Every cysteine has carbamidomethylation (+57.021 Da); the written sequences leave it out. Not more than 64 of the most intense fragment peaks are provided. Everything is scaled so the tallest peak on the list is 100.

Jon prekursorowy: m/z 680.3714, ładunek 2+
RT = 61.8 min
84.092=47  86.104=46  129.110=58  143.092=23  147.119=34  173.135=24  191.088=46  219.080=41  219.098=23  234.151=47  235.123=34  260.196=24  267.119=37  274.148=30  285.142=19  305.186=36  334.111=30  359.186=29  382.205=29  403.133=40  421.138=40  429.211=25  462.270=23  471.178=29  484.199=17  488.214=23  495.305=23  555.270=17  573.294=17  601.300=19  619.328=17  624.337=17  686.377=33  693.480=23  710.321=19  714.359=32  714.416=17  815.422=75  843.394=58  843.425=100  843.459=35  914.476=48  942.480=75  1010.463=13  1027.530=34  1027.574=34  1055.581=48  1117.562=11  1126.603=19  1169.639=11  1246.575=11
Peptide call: SDRELLEVIASK
Assignment confidence: 0.99
Runners-up: none in contention
Modified residues: none | Molecular formula: C58H102N16O21 | Calculated monoisotopic mass: 1358.7405 Da | Matched intensity: 32% | Backbone bonds with an ion: 7 of 11 | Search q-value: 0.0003 | Neutral mass: 1358.728 Da | Residues whose order the peaks leave open: S1-E4, L6-E7
Peak annotations:
147.119: y1
234.151: y2
305.186: y3
488.214: b4
601.300: b5
843.425: b7
942.480: b8
1055.581: b9
1126.603: b10
471.178: b4-NH3
815.422: a7
1027.574: a9

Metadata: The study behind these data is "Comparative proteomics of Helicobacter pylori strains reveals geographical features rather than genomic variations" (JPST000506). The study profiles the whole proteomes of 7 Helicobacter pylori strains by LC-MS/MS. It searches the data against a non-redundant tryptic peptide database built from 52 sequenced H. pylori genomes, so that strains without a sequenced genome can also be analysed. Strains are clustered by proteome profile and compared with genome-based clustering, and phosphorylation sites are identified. Enzymatic digestion was performed using trypsin.